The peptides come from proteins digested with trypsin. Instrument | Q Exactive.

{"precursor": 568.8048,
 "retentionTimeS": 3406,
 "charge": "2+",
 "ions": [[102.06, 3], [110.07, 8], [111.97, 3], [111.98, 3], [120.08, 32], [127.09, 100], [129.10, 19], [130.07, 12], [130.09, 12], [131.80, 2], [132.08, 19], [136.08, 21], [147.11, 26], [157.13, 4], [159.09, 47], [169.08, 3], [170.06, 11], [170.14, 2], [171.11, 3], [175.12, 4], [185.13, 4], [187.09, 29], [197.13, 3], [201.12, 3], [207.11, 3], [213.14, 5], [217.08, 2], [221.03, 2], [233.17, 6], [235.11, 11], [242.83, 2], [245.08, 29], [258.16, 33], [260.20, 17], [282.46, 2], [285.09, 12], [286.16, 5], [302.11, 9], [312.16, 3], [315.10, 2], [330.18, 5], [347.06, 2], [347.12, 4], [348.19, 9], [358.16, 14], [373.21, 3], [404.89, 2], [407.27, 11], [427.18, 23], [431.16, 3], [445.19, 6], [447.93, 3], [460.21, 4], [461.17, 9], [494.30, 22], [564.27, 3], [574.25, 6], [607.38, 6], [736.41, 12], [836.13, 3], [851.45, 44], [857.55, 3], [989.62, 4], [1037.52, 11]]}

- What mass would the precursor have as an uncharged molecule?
  1135.595 Da, found by subtracting 1.00728 from the m/z and multiplying the difference by 2.

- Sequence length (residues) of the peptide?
  It contains 9 residues.

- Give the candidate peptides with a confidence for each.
  VWDEISFIK (0.99)

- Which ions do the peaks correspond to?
  159.09 = immonium W, 851.45 = y7, 258.16 = a2, 120.08 = immonium F, 147.11 = y1, 494.30 = y4, 129.10 = y1-H2O, 260.20 = y2, 358.16 = int. DEI, 736.41 = y6, 130.09 = y1-NH3, 1037.52 = y8, 407.27 = y3, 348.19 = int. ISF, 445.19 = int. DEIS, 607.38 = y5, 330.18 = int. ISF-H2O, 286.16 = b2, 102.06 = immonium E, 431.16 = int. WDE